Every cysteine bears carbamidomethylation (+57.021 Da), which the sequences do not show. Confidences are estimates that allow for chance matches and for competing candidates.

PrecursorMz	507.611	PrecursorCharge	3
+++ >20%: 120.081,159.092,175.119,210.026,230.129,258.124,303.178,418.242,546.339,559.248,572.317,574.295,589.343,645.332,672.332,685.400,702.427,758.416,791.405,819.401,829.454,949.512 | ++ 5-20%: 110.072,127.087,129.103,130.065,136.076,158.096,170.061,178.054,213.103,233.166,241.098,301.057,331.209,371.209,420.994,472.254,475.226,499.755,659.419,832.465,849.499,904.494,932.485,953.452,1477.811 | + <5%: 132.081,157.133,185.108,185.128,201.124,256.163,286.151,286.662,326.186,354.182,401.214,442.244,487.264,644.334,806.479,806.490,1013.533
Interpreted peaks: immonium F (120.081) | y1 (175.119) | b2 (286.151) | y5-NH3²⁺ (286.662) | y3 (331.209) | y4-NH3 (401.214) | y4 (418.242) | b5 (559.248) | y5-NH3 (572.317) | y5 (589.343) | a6 (644.334) | b6 (672.332) | y6-NH3 (685.400) | y6 (702.427) | a7 (791.405) | b7 (819.401) | y7-NH3 (832.465) | y7 (849.499) | a8 (904.494) | b8 (932.485)
Best match: REGTDLFLK[+43.0058]SGVR
Probability correct: 90%
Modifications: carbamylation on K9 | Molecular formula: C65H109N21O21 | Monoisotopic mass: 1519.8107 Da | Intensity explained: 52% | Bonds covered: 8 of 12 | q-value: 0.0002

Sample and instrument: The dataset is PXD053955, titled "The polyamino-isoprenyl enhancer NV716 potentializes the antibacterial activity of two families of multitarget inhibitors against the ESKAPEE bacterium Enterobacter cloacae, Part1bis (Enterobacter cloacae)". Source organism: Enterobacter cloacae. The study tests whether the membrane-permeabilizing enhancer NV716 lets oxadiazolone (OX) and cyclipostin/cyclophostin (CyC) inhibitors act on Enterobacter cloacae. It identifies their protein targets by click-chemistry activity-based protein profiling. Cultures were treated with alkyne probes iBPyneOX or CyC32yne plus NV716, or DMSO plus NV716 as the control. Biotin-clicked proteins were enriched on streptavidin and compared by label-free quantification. Recorded for this sample: strain: ATCC 23355; material: cell lysate; extract: streptavidin enrichment of click-labelled proteins. The protease here was trypsin. The data come from Q Exactive Plus. Processing: isotope clusters collapsed and converted to charge 1; other peaks left as measured.